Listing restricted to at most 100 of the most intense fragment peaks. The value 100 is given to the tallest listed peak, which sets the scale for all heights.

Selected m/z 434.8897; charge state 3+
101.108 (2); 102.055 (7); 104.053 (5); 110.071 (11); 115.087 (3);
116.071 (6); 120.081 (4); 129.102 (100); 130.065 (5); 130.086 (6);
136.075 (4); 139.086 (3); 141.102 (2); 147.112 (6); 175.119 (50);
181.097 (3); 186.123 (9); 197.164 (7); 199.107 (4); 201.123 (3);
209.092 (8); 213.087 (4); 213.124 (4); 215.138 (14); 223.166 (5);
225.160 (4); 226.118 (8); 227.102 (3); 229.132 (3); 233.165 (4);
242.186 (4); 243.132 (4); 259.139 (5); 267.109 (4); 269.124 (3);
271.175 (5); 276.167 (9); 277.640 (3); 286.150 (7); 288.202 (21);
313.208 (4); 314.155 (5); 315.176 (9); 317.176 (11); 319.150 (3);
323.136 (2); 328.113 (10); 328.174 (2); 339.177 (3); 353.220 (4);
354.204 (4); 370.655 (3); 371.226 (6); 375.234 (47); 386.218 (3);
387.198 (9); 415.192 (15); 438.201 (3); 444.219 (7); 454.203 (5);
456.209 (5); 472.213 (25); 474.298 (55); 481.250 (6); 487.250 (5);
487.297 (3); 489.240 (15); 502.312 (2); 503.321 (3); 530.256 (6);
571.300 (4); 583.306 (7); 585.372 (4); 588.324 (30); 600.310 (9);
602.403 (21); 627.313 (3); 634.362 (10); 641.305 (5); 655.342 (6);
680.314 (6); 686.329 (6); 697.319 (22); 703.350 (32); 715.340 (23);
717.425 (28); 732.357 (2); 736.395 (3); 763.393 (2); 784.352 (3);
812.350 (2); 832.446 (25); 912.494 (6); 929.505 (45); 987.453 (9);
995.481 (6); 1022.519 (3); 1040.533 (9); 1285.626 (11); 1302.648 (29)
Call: REEGKDNWIR
Match confidence: 99%
Mods: none
Theoretical neutral mass: 1301.6476 Da
Source protein: Titin (Ttn, A2ASS6)
Protein positions: 15120-15129
Order not shown by the fragments: R1-E2, N7-W8
What each peak is:
immonium K: 101.108
immonium E: 102.055
y1+: 175.119
y3-NH3++: 229.132
b2-NH3+: 269.124
y2-NH3+: 271.175
b2+: 286.150
y2+: 288.202
a3+: 387.198
b3+: 415.192
a4+: 444.219
b4-H2O+: 454.203
b4+: 472.213
y4-NH3+: 571.300
y4+: 588.324
b5+: 600.310
y5-NH3+: 686.329
b6-H2O+: 697.319
y5+: 703.350
b6+: 715.340
b7-NH3+: 812.350
p+: 1302.648

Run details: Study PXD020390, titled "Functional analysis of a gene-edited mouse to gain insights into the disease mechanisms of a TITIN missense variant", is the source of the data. The specimen is from Mus musculus. The study characterises a CRISPR-edited mouse carrying the titin A178D missense variant, which is linked to non-compaction and dilated cardiomyopathy, to find the disease mechanism. Unsupervised proteomics compared hearts from wild-type and homozygous A178D littermates, with the myofilament and cytoplasmic protein fractions analysed separately. The sample: material: heart. Enzyme used for proteolysis: trypsin. Instrument used: Q Exactive.